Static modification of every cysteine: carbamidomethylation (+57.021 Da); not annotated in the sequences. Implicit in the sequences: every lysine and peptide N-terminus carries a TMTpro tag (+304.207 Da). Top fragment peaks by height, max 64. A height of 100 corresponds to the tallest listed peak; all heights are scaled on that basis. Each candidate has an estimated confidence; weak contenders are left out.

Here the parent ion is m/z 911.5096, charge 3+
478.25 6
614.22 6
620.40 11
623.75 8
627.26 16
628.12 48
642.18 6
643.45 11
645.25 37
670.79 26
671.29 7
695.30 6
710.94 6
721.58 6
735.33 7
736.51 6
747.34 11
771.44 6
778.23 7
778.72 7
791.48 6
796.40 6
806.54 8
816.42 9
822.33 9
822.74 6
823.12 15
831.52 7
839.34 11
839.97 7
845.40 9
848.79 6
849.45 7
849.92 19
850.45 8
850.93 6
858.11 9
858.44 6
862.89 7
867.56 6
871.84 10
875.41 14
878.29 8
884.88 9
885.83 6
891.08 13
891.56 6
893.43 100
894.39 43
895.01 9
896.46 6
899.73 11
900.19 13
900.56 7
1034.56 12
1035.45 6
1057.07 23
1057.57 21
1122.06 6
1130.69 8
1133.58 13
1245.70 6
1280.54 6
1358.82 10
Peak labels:
ion	m/z
y5+	620.40
y6+	806.54
y8+	1034.56
y9+	1133.58
b5+	816.42
b9+	1245.70
b10+	1358.82
b13++	849.92
b16++	1057.07
b17++	1130.69
y15-H2O++ or b6-H2O+	899.73
y8+ M+1	1035.45
Possible identities:
* QIAAQTNLTLLQVNNWFINAR [highly likely]
Elemental formula: C117[13C]7H199N33[15N]2O34
Calculated mass: 2731.5094 Da
Matched intensity: 17%
Cleavages seen: 8 of 20
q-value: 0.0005
Precursor neutral mass: 2731.507 Da

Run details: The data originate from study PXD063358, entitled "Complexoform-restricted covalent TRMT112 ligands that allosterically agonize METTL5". This one is from Homo sapiens. The sample: strain: Ramos; material: cells; extract: streptavidin enrichment of probe-labelled proteins (protein-directed ABPP); method: TMT multiplex, MS3, Orbitrap; multiplexed conditions: DMSO or competitors FWG-1A, FWG-1B, FWG-2A, FWG-2B (50 µM, 3 h) followed by alkyne probes FWG-3A, FWG-3B, FWG-4A, FWG-4B (10 µM, 1 h); fraction: 03. For digestion, trypsin was used. Fragmentation was carried out by CID. Low-resolution MS/MS; allow 0.5 m/z on fragment masses.